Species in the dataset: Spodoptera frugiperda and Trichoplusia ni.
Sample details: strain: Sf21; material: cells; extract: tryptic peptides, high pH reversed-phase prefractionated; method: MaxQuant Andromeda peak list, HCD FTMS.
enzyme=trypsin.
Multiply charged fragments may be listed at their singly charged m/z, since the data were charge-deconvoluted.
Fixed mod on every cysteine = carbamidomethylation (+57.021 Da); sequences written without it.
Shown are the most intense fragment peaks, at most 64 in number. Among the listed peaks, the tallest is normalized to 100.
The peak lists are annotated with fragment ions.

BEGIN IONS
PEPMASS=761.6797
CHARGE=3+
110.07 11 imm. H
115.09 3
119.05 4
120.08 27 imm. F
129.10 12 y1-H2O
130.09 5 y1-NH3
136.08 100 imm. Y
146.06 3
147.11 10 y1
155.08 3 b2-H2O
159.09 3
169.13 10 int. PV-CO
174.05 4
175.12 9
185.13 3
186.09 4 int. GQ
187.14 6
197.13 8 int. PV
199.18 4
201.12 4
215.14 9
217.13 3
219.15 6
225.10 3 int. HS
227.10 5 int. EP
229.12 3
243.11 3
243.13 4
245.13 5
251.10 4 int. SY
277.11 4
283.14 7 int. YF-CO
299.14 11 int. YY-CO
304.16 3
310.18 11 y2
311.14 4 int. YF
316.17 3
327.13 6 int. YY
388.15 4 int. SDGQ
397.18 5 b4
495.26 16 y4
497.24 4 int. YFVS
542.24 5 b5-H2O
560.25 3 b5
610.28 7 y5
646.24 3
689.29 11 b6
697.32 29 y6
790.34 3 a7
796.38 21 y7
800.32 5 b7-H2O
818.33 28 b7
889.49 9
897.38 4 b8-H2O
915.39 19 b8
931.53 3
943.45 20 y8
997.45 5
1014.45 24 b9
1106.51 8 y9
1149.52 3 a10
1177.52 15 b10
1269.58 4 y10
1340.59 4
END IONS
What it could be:
  ATHSYEEPVYYFVSDGQYK, probability 99%
Elemental formula: C106H143N23O34 | Calculated monoisotopic mass: 2282.0168 Da | Mass error: +0.2 ppm | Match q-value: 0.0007 | Measured neutral mass: 2282.017 Da